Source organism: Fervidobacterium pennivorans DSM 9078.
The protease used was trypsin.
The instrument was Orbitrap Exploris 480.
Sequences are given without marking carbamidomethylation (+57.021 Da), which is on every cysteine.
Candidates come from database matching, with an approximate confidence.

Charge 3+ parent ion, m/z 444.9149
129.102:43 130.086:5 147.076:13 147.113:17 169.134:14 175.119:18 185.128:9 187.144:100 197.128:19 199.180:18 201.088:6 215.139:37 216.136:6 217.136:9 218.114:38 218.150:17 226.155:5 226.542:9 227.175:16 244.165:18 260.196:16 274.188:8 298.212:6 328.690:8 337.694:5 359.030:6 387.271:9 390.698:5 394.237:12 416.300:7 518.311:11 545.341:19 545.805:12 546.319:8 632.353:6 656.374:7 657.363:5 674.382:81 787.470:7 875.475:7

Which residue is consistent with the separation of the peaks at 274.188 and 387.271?
Delta = 113.083; match: leucine or isoleucine (L/I) (residue mass 113.084).

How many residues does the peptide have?
The peptide has 11 residues.

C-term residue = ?
It is arginine (R).

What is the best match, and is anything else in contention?
EISKDKNMIVR - secure

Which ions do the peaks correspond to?
- 175.119: y1 +R
- 274.188: y2 +V
- 387.271: y3 +I
- 518.311: y4 +M
- 632.353: y5 +N
- 875.475: y7 +DK
- 545.805: y9 2+ +SK
- 215.139: a2
Apparently also in the isolation window: TLEELKR, 2+, precursor 444.76. Ions: y3 416.300, y4 545.341, y5 674.382, y6 787.470